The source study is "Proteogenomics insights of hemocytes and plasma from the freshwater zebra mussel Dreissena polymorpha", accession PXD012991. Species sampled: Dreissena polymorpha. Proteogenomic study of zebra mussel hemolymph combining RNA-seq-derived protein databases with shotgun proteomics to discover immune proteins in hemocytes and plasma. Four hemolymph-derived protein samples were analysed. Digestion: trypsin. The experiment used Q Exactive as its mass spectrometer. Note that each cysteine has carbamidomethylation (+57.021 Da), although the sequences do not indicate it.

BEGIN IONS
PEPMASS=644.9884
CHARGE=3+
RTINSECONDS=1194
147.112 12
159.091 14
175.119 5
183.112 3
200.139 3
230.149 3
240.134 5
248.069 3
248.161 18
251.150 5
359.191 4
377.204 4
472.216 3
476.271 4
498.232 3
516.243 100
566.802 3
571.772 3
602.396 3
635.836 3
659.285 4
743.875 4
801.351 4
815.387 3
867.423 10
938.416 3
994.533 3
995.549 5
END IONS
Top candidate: KASCPDAAHKDYIVETK (very strong, 99%)
Modifications: only the fixed ones | Theoretical neutral mass: 1931.9411 Da | Explained intensity: 37% | Bonds covered: 9 of 16 | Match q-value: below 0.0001 | Organism: Dreissena polymorpha | Observed mass: 1931.943 Da
Fragment matches: 248.161 = y2, 147.112 = y1, 867.423 = y15++, 995.549 = y8, 659.285 = b6, 743.875 = y13++, 359.191 = y3-H2O, 377.204 = y3, 801.351 = b8, 476.271 = y4, 938.416 = b9, 815.387 = y14-NH3++, 566.802 = y9++, 183.112 = b2-NH3, 230.149 = y2-H2O, 200.139 = b2